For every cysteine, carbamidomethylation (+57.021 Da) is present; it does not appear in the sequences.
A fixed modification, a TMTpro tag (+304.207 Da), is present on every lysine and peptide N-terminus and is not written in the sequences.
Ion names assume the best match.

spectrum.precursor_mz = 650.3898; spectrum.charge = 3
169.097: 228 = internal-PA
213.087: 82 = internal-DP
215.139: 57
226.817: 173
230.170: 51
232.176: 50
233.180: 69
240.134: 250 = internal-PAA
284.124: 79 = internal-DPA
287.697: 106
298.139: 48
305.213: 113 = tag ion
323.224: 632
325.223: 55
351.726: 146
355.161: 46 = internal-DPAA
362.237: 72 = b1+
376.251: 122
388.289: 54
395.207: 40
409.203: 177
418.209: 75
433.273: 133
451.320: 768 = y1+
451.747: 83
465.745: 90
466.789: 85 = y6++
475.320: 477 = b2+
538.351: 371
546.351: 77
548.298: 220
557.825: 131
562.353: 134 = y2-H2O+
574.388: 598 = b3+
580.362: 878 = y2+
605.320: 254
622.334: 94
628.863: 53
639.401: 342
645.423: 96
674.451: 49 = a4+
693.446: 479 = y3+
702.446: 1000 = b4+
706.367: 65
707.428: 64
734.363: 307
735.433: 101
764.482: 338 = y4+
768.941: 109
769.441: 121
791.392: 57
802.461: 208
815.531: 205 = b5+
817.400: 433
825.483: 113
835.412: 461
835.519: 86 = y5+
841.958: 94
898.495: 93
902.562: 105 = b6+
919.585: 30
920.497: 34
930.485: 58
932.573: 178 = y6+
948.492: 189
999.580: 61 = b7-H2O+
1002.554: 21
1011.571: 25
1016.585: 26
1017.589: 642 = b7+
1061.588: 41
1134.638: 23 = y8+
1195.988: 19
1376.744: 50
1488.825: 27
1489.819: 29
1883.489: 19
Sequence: GLVQISDPAAIEK 99%
Monoisotopic mass: 1948.1490 Da | Mass error: -0.7 ppm | Bonds covered: 12 of 12 | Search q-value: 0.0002 | Source protein: Aspartyl/glutamyl-tRNA(Asn/Gln) amidotransferase subunit B (gatB, P61341) | Residues: 411-423 | Protein's organism: Bdellovibrio bacteriovorus | Stretches of unproven order: none

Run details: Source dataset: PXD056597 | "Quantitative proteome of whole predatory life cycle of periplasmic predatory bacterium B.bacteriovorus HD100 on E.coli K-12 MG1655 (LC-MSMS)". The biological material was derived from Bdellovibrio bacteriovorus HD100. The sample: strain: HD100 and K-12 MG1655; material: cell pellet; genotype: wild type; medium: Ca/HEPES buffer. Proteolysis was carried out with trypsin. What were the spectra measured on? Orbitrap Fusion Lumos.